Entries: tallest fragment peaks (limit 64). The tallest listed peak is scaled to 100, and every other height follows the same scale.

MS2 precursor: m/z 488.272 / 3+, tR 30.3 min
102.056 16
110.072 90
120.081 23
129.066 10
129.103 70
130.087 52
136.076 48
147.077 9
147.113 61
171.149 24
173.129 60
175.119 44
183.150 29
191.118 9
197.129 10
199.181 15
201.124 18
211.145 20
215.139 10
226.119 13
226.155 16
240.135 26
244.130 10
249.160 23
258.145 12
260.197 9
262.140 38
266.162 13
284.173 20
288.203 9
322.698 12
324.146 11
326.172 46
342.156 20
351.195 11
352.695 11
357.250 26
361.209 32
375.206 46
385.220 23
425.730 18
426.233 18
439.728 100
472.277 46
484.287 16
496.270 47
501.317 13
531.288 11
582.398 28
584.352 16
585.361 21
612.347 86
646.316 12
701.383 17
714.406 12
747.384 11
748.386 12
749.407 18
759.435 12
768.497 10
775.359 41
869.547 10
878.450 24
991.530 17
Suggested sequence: IRDVQHELPLDK
Confidence: firm
PTMs: none
Chemical formula: C64H107N19O20
Calculated mass: 1461.7940 Da
Share of listed intensity explained: 56%
Cleavages seen: 8 of 11
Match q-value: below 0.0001
From protein: Complex I intermediate-associated protein 30, mitochondrial (NDUFAF1, Q9Y375)
Taxon: Homo sapiens
Measured neutral mass: 1461.794 Da
Ions assigned: 102.06 -> imm(E), 110.07 -> imm(H), 129.10 -> y1-H2O, 130.09 -> y1-NH3, 147.11 -> y1, 183.15 -> LP-CO internal, 211.15 -> LP internal, 244.13 -> y2-H2O, 262.14 -> y2, 326.17 -> PLD internal, 375.21 -> b6++, 385.22 -> b3, 426.23 -> y7++, 439.73 -> b7++, 472.28 -> y4, 484.29 -> b4, 496.27 -> b8++, 531.29 -> y9-NH3++, 584.35 -> a5, 585.36 -> y5, 612.35 -> b5, 714.41 -> y6, 749.41 -> b6, 878.45 -> b7, 991.53 -> b8

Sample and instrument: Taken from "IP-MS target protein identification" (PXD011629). Recorded for this sample: material: SDS-PAGE gel band of immunoprecipitate; treatment: immunoprecipitation with monoclonal antibody; extract: antibody pull-down, in-gel digest. Digestion was done with trypsin. Fragment ions were generated by HCD.